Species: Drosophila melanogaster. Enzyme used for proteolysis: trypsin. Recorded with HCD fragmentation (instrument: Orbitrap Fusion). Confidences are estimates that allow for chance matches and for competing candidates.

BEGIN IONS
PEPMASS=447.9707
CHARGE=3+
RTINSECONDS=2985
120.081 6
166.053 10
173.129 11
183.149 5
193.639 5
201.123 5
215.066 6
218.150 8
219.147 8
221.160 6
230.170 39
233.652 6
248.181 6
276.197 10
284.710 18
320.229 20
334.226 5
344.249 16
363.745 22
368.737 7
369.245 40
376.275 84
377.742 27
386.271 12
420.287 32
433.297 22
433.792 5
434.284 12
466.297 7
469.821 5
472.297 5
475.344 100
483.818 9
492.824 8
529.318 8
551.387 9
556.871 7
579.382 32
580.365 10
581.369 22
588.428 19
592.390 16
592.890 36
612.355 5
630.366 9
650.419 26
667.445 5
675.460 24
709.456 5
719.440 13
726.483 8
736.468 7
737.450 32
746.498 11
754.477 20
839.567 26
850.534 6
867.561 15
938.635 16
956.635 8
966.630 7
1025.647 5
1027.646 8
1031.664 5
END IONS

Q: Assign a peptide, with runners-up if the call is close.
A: [TMT6plex]-RPLASIVK[TMT6plex]
Confidence: almost certain, 99%
Close rivals: n/a

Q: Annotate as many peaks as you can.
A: 475.344 -> y2, 376.275 -> y1, 230.170 -> cleaved tag, 579.382 -> b3-NH3, 737.450 -> b5-NH3, 377.742 -> b5^2+, 839.567 -> a6, 650.419 -> b4-NH3, 675.460 -> y4, 581.369 -> int. PLASIV, 754.477 -> b5, 588.428 -> y3, 938.635 -> a7, 867.561 -> b6, 434.284 -> b6^2+, 386.271 -> b1, 746.498 -> y5, 173.129 -> int. SI-CO, 483.818 -> b7^2+, 726.483 -> a5, 956.635 -> y7, 966.630 -> b7, 466.297 -> b2-NH3, 368.737 -> b5-H2O^2+, 736.468 -> b5-H2O, 850.534 -> b6-NH3, 233.652 -> b2-NH3^2+, 193.639 -> b1^2+, 201.123 -> int. SI, 334.226 -> b4^2+, 667.445 -> b4

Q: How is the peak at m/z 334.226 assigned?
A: m/z 334.226 = b4^2+; the first 4 residues (RPLA), charge 2+.

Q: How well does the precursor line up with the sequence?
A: The calculated m/z equals 447.9709; accordingly, the error equals -0.5 ppm.

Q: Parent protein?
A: TBC1 domain family member 23 (TBC1D23, Q9VPW9), residues 627 to 634.

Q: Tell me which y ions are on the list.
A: y1, y2, y3, y4, y5 and y7.